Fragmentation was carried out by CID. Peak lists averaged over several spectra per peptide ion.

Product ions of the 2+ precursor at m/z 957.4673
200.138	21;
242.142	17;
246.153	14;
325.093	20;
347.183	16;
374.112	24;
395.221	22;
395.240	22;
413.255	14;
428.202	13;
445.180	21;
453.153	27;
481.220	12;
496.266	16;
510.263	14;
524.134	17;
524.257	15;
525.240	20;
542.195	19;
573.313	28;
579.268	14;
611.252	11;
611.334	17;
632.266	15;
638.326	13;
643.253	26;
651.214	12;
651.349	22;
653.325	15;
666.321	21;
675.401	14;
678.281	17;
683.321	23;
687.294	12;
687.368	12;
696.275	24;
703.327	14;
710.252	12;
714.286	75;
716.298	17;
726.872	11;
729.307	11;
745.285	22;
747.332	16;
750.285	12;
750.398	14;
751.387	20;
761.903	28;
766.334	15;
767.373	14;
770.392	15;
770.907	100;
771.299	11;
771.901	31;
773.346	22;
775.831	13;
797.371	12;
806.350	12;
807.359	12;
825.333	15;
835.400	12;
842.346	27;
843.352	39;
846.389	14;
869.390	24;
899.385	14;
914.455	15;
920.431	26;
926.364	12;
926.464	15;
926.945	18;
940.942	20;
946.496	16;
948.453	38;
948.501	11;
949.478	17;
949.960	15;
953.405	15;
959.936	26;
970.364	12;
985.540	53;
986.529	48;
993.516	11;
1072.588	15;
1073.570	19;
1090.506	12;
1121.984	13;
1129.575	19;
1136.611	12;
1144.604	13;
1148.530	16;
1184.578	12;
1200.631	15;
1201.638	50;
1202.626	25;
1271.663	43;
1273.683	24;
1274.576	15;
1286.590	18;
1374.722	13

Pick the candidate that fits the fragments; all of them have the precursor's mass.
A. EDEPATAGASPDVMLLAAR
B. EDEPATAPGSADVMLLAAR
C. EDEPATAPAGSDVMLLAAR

A. The b and y ions that match come to 13 for A, 9 for B and 9 for C.

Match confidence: secure
Interpreted peaks:
246.153: y2
985.540: y9
1072.588: y10
1200.631: y12
1271.663: y13
770.907: y16(2+)
835.400: y17(2+)
374.112: b3
542.195: b5
643.253: b6
714.286: b7
771.299: b8
842.346: b9
413.255: y4-17
761.903: y16-18(2+)
453.153: b4-18
696.275: b7-18
948.453: precursor-18(2+)
986.529: y9 M+1